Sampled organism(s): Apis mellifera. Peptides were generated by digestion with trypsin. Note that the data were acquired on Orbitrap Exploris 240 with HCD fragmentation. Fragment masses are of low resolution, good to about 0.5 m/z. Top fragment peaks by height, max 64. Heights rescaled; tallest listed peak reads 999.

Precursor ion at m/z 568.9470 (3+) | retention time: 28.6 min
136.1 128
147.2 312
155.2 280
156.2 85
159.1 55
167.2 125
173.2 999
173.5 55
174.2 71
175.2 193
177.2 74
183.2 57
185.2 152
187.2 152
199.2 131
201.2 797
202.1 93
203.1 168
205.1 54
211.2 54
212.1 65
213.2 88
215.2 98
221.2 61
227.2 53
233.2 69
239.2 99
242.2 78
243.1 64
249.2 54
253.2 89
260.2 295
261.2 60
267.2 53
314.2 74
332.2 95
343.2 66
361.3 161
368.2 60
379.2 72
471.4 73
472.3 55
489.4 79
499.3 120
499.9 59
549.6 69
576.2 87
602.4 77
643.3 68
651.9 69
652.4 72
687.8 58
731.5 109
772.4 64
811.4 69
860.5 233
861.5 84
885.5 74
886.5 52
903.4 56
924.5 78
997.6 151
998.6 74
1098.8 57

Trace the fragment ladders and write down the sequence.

A precursor at m/z 568.9470 with charge 3+ means a neutral mass of 1703.819 Da.

In the y series, reading runs from the C-terminus and begins at water plus a proton (19.018):
y1 147.2: +128.2 = K/Q
y2 260.2: +113.0 = L/I
y3 361.3: +101.1 = T
y4 489.4: +128.1 = K/Q
y5 602.4: +113.0 = L/I
y6 731.5: +129.1 = E
y7 860.5: +129.0 = E
y8 997.6: +137.1 = H
MH+ exceeds the last y ion by 707.2, corresponding to a gap, left open

We read the b series from the N-terminus, starting from a proton (1.007):
b2 201.2: +200.2 = maybe A + E, or C + P, or L/I + S, or T + V; order not shown
b3 332.2: +131.0 = M

The complement of y 997.6 lies 376.0 from b 332.2: a gap, left open

So far the sequence reads {200.2}M{376.0}HEEL(K/Q)TL(K/Q), with masses in place of the unread parts. Leu and Ile weigh the same, so both are written L.

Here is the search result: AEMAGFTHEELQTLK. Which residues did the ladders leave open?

AE weighs 200.080, for the gap of 200.2.
AGFT weighs 376.175, for the gap of 376.0.
Its calculated mass is 1703.819 Da, and the precursor gives 1703.819.

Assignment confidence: 99%
Ion assignments: 147.2: y1, 260.2: y2, 361.3: y3, 489.4: y4, 602.4: y5, 731.5: y6, 860.5: y7, 997.6: y8, 499.3: y8++, 651.9: y11++, 201.2: b2, 332.2: b3, 242.2: y2-H2O, 343.2: y3-H2O, 471.4: y4-H2O, 183.2: b2-H2O, 314.2: b3-H2O, 173.2: a2, 861.5: y7 M+1, 998.6: y8 M+1